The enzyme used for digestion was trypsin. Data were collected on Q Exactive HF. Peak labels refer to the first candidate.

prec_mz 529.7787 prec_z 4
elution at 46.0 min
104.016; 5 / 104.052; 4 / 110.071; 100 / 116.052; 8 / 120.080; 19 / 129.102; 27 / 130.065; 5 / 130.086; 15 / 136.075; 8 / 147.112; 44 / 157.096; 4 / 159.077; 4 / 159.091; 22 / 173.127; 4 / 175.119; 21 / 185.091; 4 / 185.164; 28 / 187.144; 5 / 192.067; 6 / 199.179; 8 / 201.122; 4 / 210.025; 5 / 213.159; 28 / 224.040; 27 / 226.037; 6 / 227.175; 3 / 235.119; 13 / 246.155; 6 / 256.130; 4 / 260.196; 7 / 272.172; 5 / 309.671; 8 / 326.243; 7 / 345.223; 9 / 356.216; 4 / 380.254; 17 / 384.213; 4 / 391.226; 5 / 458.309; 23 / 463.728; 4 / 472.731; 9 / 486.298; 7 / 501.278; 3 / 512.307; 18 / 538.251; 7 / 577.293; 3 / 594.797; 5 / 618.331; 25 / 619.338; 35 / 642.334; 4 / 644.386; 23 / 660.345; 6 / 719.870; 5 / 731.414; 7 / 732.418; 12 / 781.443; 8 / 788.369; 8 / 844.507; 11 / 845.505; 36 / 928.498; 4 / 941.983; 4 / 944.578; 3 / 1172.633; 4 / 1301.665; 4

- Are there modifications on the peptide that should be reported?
  No, nothing to report.

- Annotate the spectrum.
  y1 175.119, y2 246.155, y3 345.223, y4 458.309, y5 644.386, y6 781.443, y6^2 391.226, y9 1172.633, y10 1301.665, y11^2 719.870, y17^3 660.345, b2 235.119, b9^2 472.731, b10^2 538.251, b11^2 594.797, y10-H2O^2 642.334, b9-H2O^2 463.728, int. PSA 256.130, imm(M) 104.052, imm(H) 110.071, imm(F) 120.080, imm(W) 159.091

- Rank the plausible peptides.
  - HPSALATHEMLFHWLVAR [0.99]

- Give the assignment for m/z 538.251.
  The ion observed at m/z 538.251 is b10^2. It represents the first 10 residues (HPSALATHEM), charge 2+.

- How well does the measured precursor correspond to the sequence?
  The calculated m/z comes out at 529.7782, for an error of +1.0 ppm.

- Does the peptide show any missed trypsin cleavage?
  Missed sites: 0.